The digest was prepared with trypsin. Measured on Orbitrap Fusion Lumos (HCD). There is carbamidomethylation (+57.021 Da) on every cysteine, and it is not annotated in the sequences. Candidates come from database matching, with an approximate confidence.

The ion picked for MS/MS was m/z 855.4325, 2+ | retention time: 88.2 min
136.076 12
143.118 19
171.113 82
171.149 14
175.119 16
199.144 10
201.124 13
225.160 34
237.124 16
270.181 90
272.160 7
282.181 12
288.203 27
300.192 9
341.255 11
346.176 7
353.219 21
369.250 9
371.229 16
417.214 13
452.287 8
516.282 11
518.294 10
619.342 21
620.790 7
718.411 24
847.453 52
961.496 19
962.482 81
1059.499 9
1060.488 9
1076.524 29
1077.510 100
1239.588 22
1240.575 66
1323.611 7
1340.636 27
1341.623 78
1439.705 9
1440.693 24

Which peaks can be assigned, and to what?
175.119 -> y1 +R, 288.203 -> y2 +I, 518.294 -> y4 +TE, 619.342 -> y5 +T, 718.411 -> y6 +V, 847.453 -> y7 +E, 962.482 -> y8 +N(+0.98), 1077.510 -> y9 +N(+0.98), 1240.575 -> y10 +Y, 620.790 -> y10^2+, 1341.623 -> y11 +T, 1440.693 -> y12 +V, 171.113 -> b2 +VA, 270.181 -> b3 +V, 369.250 -> b4 +V, 1059.499 -> y9-H2O, 1060.488 -> y9-NH3, 1323.611 -> y11-H2O, 452.287 -> b5-H2O, 143.118 -> a2, 341.255 -> a4, 171.149 -> internal-VV-CO, 199.144 -> internal-VV, 201.124 -> internal-VT, 282.181 -> internal-VVT-H2O, 300.192 -> internal-VVT, 371.229 -> internal-AVVT, 136.076 -> imm Y

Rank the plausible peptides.
VAVVTYN(+0.98)N(+0.98)EVTTEIR (prob. 0.98)

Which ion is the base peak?
m/z 1077.510 is identified as y9, representing the last 9 residues (NNEVTTEIR), charge 1+.